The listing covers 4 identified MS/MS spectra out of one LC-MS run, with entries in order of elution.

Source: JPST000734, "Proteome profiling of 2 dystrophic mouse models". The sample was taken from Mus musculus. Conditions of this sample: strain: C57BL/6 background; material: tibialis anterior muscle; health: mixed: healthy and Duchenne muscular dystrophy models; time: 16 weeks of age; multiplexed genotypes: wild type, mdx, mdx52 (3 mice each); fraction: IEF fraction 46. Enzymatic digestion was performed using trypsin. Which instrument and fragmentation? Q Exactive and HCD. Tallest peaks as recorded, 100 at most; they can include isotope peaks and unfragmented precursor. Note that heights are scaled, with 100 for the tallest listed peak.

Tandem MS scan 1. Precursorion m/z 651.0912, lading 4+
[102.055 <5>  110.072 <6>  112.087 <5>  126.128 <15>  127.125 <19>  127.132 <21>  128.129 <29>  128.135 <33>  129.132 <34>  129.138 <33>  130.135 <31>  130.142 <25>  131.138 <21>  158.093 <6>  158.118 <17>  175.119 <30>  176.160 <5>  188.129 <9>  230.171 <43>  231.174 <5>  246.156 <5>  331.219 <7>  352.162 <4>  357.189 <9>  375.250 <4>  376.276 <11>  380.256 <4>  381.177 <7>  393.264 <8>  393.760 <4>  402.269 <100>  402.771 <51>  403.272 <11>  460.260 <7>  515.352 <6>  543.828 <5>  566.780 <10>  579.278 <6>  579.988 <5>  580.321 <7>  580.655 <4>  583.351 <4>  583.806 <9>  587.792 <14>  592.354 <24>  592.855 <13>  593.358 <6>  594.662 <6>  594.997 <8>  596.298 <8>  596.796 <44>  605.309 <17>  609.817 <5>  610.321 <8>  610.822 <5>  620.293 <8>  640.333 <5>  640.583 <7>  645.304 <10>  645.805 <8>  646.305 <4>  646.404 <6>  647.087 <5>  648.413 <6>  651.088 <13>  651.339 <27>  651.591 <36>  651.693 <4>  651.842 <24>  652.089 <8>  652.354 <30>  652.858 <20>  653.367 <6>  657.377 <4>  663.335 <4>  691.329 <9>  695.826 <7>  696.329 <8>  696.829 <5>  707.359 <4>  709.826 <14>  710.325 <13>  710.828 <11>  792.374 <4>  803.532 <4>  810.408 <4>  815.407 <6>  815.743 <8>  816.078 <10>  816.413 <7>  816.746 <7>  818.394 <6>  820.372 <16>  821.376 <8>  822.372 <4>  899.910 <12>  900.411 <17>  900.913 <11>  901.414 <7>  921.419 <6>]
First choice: (tmt)-TEC(cam)AETPRDEPPADGTLK(tmt)R
Certainty: 0.99
Backbone bonds with an ion: 12 of 18 | Taxon: Mus musculus
Assignments: imm. E 102.055, imm. R-NH3 112.087, reporter 126.128, reporter 127.125, reporter 127.132, reporter 128.129, reporter 128.135, reporter 129.132, reporter 129.138, reporter 130.135, reporter 130.142, reporter 131.138, y1-NH3 158.093, y1 175.119, cleaved tag 230.171, cleaved tag 13C 231.174, b1 331.219, int. PPAD 381.177, y5-H2O(2+) 393.264, y5-NH3(2+) 393.760, y5(2+) 402.269, y5(2+) 13C 402.771, y5(2+) 13C2 403.272, b2 460.260, y2-NH3 515.352, y8(2+) 543.828, b8-NH3(2+) 579.278, y9-H2O(2+) 583.351, b8(2+) 587.792, y9(2+) 592.354, y9(2+) 13C 592.855, y9(2+) 13C2 593.358, y14(3+) 594.662, y14(3+) 13C 594.997, b3 620.293, b9(2+) 645.304, b9(2+) 13C 645.805, b9(2+) 13C2 646.305, precursor(4+) 651.088, precursor(4+) 13C 651.339, precursor(4+) 13C2 651.591, precursor(4+) 13C3 651.842, a4 663.335, b4 691.329, b10(2+) 709.826, b10(2+) 13C 710.325, b10(2+) 13C2 710.828, a5 792.374, y5 803.532, b5 820.372, b5 13C 821.376, b5 13C2 822.372, b14(2+) 899.910, b14(2+) 13C 900.411, b14(2+) 13C2 900.913, b14(2+) 13C3 901.414, b6 921.419

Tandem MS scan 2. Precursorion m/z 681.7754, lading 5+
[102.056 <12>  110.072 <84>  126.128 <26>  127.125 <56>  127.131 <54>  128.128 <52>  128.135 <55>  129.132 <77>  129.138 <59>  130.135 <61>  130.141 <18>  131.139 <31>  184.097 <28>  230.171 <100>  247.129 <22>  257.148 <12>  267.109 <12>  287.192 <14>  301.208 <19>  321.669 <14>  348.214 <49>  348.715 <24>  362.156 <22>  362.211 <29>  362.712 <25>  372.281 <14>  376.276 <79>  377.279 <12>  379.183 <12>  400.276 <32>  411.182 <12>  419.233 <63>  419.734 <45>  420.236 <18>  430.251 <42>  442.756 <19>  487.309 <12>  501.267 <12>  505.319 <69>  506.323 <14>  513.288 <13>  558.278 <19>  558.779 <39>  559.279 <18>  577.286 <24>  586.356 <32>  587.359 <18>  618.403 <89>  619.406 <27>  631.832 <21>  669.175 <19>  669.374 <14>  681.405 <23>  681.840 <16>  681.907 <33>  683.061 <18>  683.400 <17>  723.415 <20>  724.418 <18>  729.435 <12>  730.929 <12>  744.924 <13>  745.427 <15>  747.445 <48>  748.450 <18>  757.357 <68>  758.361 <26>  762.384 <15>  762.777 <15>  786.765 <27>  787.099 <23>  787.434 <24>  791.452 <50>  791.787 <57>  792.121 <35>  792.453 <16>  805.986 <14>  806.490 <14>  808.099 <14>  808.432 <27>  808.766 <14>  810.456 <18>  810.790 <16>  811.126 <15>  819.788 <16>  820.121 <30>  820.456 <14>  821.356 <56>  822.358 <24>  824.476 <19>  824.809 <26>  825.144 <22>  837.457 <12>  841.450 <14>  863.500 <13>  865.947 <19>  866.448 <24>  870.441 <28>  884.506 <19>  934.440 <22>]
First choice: (tmt)-AEM(ox)EDLVSSK(tmt)DDVGK(tmt)NVHELEK(tmt)
Certainty: 0.99
Backbone bonds with an ion: 14 of 21 | Taxon: Mus musculus
Assignments: imm. E 102.056, imm. H 110.072, reporter 126.128, reporter 127.125, reporter 127.131, reporter 128.128, reporter 128.135, reporter 129.132, reporter 129.138, reporter 130.135, reporter 130.141, reporter 131.139, cleaved tag 230.171, b1 301.208, y1 376.276, y1 13C 377.279, b2 430.251, y5(2+) 442.756, y2-H2O 487.309, y2 505.319, y2 13C 506.323, b3-CH4SO 513.288, b3 577.286, y3 618.403, y3 13C 619.406, y4-H2O 729.435, y4 747.445, y4 13C 748.450, b5-CH4SO 757.357, b5-CH4SO 13C 758.361, y15(3+) 791.452, y15(3+) 13C 791.787, y15(3+) 13C2 792.121, y15(3+) 13C3 792.453, y10(2+) 805.986, y10(2+) 13C 806.490, b16(3+) 808.099, b16(3+) 13C 808.432, b16(3+) 13C2 808.766, b5 821.356, b5 13C 822.358, y16(3+) 824.476, y16(3+) 13C 824.809, y16(3+) 13C2 825.144, y11(2+) 863.500, b6-CH4SO 870.441, y5 884.506, b6 934.440

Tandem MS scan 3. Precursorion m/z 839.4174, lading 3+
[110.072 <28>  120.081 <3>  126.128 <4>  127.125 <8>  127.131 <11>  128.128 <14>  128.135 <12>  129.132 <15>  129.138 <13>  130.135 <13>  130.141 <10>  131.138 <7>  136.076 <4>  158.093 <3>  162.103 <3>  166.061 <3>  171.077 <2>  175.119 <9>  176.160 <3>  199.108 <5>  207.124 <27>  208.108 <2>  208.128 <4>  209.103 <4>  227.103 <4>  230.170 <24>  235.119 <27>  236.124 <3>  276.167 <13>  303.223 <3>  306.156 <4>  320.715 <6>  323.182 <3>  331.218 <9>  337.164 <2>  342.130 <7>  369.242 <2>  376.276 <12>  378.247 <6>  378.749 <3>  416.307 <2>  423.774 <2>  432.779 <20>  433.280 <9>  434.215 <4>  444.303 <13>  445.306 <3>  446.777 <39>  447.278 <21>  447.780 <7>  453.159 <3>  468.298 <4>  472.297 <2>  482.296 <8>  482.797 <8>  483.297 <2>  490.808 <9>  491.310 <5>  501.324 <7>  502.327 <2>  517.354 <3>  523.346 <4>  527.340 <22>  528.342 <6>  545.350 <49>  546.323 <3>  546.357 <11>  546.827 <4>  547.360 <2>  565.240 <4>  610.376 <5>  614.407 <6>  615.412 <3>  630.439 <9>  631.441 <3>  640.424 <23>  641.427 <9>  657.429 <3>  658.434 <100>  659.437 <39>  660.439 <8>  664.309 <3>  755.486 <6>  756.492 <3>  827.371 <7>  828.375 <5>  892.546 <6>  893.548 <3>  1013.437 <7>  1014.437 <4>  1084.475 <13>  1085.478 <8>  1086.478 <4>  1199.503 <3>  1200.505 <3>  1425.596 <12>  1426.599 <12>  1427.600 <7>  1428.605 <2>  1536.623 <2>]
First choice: (tmt)-TLTLPHAQPEDAGEYVC(cam)ETR
Certainty: 0.99
Backbone bonds with an ion: 16 of 19
Assignments: imm. H 110.072, reporter 126.128, reporter 127.125, reporter 127.131, reporter 128.128, reporter 128.135, reporter 129.132, reporter 129.138, reporter 130.135, reporter 130.141, reporter 131.138, imm. Y 136.076, y1-NH3 158.093, y1 175.119, int. PE-CO 199.108, int. PH-CO 207.124, int. PH-CO 13C 208.128, int. HA 209.103, int. PE 227.103, cleaved tag 230.170, int. PH 235.119, int. PH 13C 236.124, y2 276.167, a1 303.223, int. PHA 306.156, b1 331.218, int. HAQ 337.164, int. PED 342.130, a2 416.307, int. PHAQ 434.215, b2 444.303, b2 13C 445.306, b6(2+) 446.777, b6(2+) 13C 447.278, b6(2+) 13C2 447.780, b7(2+) 482.296, b7(2+) 13C 482.797, b7(2+) 13C2 483.297, a3 517.354, b3-H2O 527.340, b3-H2O 13C 528.342, b3 545.350, b8(2+) 546.323, b3 13C 546.357, b8(2+) 13C 546.827, b3 13C2 547.360, y4 565.240, a4 630.439, a4 13C 631.441, b4-H2O 640.424, b4-H2O 13C 641.427, b4 658.434, b4 13C 659.437, b4 13C2 660.439, y5 664.309, b5 755.486, b5 13C 756.492, y6 827.371, y6 13C 828.375, b6 892.546, b6 13C 893.548, y8 1013.437, y8 13C 1014.437, y9 1084.475, y9 13C 1085.478, y9 13C2 1086.478, y10 1199.503, y10 13C 1200.505, y12 1425.596, y12 13C 1426.599, y12 13C2 1427.600, y12 13C3 1428.605, y13-NH3 1536.623

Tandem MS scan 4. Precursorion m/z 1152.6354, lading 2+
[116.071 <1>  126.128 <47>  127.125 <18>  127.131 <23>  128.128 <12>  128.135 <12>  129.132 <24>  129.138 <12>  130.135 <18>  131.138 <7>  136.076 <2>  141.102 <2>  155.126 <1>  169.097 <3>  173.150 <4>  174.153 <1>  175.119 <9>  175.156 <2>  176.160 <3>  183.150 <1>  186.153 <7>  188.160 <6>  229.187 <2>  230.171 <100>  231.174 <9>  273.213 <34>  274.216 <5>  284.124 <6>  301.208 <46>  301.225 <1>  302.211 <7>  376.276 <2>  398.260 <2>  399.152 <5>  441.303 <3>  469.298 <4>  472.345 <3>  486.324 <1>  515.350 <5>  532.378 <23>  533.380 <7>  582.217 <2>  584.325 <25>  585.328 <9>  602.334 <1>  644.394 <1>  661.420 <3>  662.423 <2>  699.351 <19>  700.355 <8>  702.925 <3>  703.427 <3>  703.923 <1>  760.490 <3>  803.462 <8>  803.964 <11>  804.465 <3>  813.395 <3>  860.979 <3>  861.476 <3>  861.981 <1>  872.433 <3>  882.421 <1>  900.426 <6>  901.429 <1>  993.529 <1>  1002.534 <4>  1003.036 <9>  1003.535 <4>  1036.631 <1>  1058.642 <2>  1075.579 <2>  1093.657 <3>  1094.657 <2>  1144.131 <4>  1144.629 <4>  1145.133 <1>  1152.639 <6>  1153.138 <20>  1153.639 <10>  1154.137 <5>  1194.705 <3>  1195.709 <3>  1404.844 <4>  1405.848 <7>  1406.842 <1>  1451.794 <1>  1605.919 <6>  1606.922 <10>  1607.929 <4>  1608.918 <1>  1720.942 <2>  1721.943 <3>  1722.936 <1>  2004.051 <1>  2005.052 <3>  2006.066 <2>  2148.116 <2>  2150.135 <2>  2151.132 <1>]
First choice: (tmt)-APADDGGSPITGYLVEK(tmt)R
Certainty: 0.99
Backbone bonds with an ion: 14 of 17 | Taxon: Mus musculus
Assignments: reporter 126.128, reporter 127.125, reporter 127.131, reporter 128.128, reporter 128.135, reporter 129.132, reporter 129.138, reporter 130.135, reporter 131.138, imm. Y 136.076, int. PA-CO 141.102, int. PA 169.097, y1 175.119, cleaved tag 230.171, cleaved tag 13C 231.174, a1 273.213, a1 13C 274.216, int. PAD 284.124, b1 301.208, b1 13C 302.211, b2 398.260, int. PADD 399.152, a3 441.303, b3 469.298, y2-NH3 515.350, y2 532.378, y2 13C 533.380, b4 584.325, b4 13C 585.328, y3-NH3 644.394, y3 661.420, y3 13C 662.423, b5 699.351, b5 13C 700.355, y10(2+) 702.925, y10(2+) 13C 703.427, y10(2+) 13C2 703.923, y4 760.490, y13(2+) 803.462, y13(2+) 13C 803.964, y13(2+) 13C2 804.465, b7 813.395, y14(2+) 860.979, y14(2+) 13C 861.476, y14(2+) 13C2 861.981, a8 872.433, b8-H2O 882.421, b8 900.426, b8 13C 901.429, y17-H2O(2+) 993.529, y17(2+) 1002.534, y6 1036.631, y7 1093.657, y7 13C 1094.657, precursor-NH3(2+) 1144.131, precursor-NH3(2+) 13C 1144.629, precursor-NH3(2+) 13C2 1145.133, precursor(2+) 1152.639, y8 1194.705, y8 13C 1195.709, y10 1404.844, y10 13C 1405.848, y10 13C2 1406.842, y13 1605.919, y13 13C 1606.922, y13 13C2 1607.929, y13 13C3 1608.918, y14 1720.942, y14 13C 1721.943, y14 13C2 1722.936, y17 2004.051, y17 13C 2005.052, y17 13C2 2006.066